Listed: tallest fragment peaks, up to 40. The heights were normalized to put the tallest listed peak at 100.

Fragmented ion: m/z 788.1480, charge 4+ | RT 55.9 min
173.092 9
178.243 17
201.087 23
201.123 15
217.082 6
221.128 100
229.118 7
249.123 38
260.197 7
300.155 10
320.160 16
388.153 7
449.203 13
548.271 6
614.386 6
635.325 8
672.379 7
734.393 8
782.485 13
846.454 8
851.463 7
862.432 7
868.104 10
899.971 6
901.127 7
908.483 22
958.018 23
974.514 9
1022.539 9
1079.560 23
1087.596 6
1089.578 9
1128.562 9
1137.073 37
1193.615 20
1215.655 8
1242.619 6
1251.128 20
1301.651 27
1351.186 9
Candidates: {"TFAEVTDLDNEVNNMLKQLQEAEKELK": 0.99}
Formula: C135H221N35O49S; Theoretical neutral mass: 3148.5598 Da; Explained intensity: 87%; From protein: Laminin subunit gamma-1 (LAMC1, P11047); Position in protein: 1450-1476; Order taken from the database: T1-F2, N14-L16, E21-E25, L26-K27
Peak identities: 260.197 y2+, 846.454 y7+, 974.514 y8+, 1087.596 y9+, 1215.655 y10+, 672.379 y11++, 851.463 y14++, 908.483 y15++, 958.018 y16++, 1022.539 y17++, 1079.560 y18++, 1137.073 y19++, 1193.615 y20++, 1251.128 y21++, 1301.651 y22++, 868.104 y22+++, 1351.186 y23++, 901.127 y23+++, 249.123 b2+, 320.160 b3+, 449.203 b4+, 548.271 b5+, 899.971 y15-NH3++, 1128.562 y19-NH3++, 1242.619 y21-NH3++, 221.128 a2+, 173.092 internal-AE-CO, 201.087 internal-AE, 201.123 internal-VT, 217.082 internal-TD, 229.118 internal-EV, 300.155 internal-AEV

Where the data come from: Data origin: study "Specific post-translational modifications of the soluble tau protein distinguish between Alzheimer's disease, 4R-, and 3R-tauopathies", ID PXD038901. Material from Homo sapiens was analysed. Experimental condition: material: post mortem brain cortex. The digesting enzyme was trypsin. Spectra from Orbitrap Fusion Lumos, fragmentation method HCD.